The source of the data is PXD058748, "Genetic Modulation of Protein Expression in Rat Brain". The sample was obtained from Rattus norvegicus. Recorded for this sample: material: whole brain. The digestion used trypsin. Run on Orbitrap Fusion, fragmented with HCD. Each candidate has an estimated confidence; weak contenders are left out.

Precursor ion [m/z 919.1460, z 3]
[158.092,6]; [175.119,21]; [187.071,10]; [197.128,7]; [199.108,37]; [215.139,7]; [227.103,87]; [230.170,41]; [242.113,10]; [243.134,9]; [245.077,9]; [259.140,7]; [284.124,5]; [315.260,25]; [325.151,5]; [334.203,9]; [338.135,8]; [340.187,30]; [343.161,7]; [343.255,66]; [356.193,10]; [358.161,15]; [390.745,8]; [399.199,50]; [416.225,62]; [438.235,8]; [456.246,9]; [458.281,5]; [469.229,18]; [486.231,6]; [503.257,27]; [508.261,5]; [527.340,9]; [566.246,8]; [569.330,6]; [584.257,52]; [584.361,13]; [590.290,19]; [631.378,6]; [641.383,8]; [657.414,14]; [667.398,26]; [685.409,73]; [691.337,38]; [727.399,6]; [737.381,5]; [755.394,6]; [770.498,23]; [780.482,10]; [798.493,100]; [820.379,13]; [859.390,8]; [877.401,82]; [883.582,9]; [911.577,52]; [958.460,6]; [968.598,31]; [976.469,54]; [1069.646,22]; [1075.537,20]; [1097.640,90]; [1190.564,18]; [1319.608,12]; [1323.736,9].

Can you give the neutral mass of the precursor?
It comes to 2754.416 Da, via (m/z − 1.00728) × 3.

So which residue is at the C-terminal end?
R (arginine).

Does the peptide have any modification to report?
Yes. To report: a TMT 6/10/11-plex tag on the N-terminus.

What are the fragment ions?
175.119 y1; 416.225 y4; 503.257 y5; 590.290 y6; 691.337 y7; 820.379 y8; 877.401 y9; 976.469 y10; 1075.537 y11; 1190.564 y12; 1319.608 y13; 343.255 b1; 527.340 b3; 584.361 b4; 685.409 b5; 798.493 b6; 911.577 b7; 968.598 b8; 1097.640 b9; 1323.736 b11; 158.092 y1-17; 399.199 y4-17; 486.231 y5-17; 859.390 y9-18; 958.460 y10-18; 667.398 b5-18; 780.482 b6-18; 315.260 a1; 657.414 a5; 770.498 a6; 883.582 a7; 1069.646 a9; 187.071 internal GE; 197.128 internal TL-18; 199.108 internal EP-28; 215.139 internal TL; 227.103 internal EP; 242.113 internal PSG; 243.134 internal EL; 245.077 internal ED; 284.124 internal GEP; 340.187 internal PEL; 343.161 internal PSGT; 358.161 internal LED; 456.246 internal PSGTL; 469.229 internal EPEL; 569.330 internal PSGTLI; 584.257 internal PELED; 230.170 whole tag

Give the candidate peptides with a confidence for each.
[TMT6plex]-LPSGTLIGEPELEDVVGETSSPGSR
Estimated confidence: 0.99

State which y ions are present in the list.
y1, y4, y5, y6, y7, y8, y9, y10, y11, y12 and y13.

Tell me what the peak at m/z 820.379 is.
For m/z 820.379, the assignment is y8: the last 8 residues (ETSSPGSR), charge 1+.

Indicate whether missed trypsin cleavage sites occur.
Zero.